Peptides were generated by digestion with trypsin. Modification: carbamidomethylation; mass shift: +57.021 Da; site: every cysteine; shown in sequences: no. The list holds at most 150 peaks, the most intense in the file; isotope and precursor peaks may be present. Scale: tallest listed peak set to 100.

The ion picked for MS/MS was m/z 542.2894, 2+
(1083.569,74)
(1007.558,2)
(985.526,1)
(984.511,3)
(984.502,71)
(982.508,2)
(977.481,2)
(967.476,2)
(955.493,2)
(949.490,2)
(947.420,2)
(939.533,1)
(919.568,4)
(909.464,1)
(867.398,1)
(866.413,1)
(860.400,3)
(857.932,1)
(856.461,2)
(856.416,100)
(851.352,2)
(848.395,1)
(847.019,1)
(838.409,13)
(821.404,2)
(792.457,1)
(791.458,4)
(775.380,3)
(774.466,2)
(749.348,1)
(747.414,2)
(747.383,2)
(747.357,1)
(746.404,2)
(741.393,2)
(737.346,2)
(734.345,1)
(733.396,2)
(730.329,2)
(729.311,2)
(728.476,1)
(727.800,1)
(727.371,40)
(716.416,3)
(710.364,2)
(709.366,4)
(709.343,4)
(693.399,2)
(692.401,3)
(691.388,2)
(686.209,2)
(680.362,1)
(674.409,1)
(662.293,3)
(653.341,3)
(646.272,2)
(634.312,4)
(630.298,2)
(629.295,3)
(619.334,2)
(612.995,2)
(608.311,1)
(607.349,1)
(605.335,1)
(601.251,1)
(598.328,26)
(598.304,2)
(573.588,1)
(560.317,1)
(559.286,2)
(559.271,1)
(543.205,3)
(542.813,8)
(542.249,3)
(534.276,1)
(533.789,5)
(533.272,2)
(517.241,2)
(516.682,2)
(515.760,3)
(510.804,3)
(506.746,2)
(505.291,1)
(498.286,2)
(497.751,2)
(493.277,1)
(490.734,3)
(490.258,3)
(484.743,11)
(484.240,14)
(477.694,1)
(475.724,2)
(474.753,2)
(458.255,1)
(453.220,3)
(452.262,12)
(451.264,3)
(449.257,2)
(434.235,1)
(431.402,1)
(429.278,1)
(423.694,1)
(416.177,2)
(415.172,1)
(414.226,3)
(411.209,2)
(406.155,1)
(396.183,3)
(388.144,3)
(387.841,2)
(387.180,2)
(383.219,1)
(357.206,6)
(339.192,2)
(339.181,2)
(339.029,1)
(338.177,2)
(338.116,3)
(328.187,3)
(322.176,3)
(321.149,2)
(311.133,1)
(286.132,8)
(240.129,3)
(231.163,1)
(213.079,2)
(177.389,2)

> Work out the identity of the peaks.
[(338.18, "y2"), (451.26, "y3"), (598.33, "y4"), (727.37, "y5"), (856.42, "y6"), (984.51, "y7"), (357.21, "b3"), (746.40, "b6"), (909.46, "b7"), (321.15, "y2-NH3"), (434.24, "y3-NH3"), (709.37, "y5-H2O"), (838.41, "y6-H2O"), (967.48, "y7-NH3"), (484.24, "y7-NH3++"), (1083.57, "p"), (406.16, "internal EEF"), (484.74, "y7-NH3++ M+1"), (710.36, "y5-H2O M+1"), (747.41, "b6 M+1")]

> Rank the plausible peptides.
1) VKEEFLYR, 0.99

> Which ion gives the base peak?
Peak at m/z 856.416, assigned y6: the last 6 residues (EEFLYR), charge 1+.

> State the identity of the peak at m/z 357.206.
That's b3 at m/z 357.206, in other words the first 3 residues (VKE), charge 1+.

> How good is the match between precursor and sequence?
A theoretical m/z of 542.2953 puts the error at -10.9 ppm.